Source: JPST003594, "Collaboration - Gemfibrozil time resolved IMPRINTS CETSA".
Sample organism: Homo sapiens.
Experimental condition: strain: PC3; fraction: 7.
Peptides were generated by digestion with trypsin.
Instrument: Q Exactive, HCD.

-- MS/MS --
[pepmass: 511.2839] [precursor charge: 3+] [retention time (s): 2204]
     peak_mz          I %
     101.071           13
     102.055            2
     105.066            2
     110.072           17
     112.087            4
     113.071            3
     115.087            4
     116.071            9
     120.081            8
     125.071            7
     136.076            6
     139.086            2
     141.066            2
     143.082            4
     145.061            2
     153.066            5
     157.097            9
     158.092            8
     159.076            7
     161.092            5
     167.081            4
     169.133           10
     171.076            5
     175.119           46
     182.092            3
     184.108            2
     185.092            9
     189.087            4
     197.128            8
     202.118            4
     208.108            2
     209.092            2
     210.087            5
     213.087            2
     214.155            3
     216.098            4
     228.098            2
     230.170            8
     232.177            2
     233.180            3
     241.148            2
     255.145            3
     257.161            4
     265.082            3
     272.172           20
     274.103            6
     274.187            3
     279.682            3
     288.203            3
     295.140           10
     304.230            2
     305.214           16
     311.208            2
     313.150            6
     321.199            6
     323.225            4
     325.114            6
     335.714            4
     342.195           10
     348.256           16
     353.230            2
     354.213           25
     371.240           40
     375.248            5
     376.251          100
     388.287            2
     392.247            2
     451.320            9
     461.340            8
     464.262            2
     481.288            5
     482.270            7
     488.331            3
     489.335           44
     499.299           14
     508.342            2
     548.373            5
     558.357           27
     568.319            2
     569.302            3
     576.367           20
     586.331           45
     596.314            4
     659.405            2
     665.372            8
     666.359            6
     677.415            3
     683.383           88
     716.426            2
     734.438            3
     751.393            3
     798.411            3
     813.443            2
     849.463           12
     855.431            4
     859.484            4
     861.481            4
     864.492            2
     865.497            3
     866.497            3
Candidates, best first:
1) (+304.21)-ALSTGDPSQPVR | confident, 99%
Mods: a TMTpro tag on the N-terminus; Molecular formula: C59[13C]7H111N17[15N]2O22; Matched intensity: 76%; Bonds covered: 11 of 11; Protein: Inosine triphosphate pyrophosphatase (ITPA, Q9BY32); Location: 119-130; Measured neutral mass: 1530.830 Da; Termini: one end was not made by the enzyme; Residues whose order the peaks leave open: none
Labelled peaks: b1 (376.251) | y6 (683.383) | y1 (175.119) | y5 (586.331) | b2 (489.335) | y3 (371.240) | b3-18 (558.357) | y3-17 (354.213) | b3 (576.367) | a1 (348.256) | intact tag (305.214) | y4 (499.299) | immonium Q (101.071) | b6 (849.463) | y6^2 (342.195) | internal PV-28 (169.133) | internal PSQ-18 (295.140) | internal PS (185.092) | internal PS-28 (157.097) | internal PV (197.128) | y1-17 (158.092) | y6-18 (665.372) | a2 (461.340) | y4-17 (482.270) | internal TG (159.076) | y6-17 (666.359) | internal PSQ (313.150) | internal TGD (274.103) | y4-18 (481.288) | internal ST-18 (171.076) | a3 (548.373) | internal ST-28 (161.092) | internal PS-18 (167.081) | y2-17 (257.161) | internal ST (189.087) | internal SQ (216.098) | y8 (855.431) | immonium R-17 (112.087) | b5 (734.438) | y5-17 (569.302) | y2 (274.187) | y7 (798.411) | b4 (677.415) | y5-18 (568.319) | internal DP (213.087) | b4-18 (659.405) | y3-18 (353.230) | internal TG-18 (141.066) | b5-18 (716.426)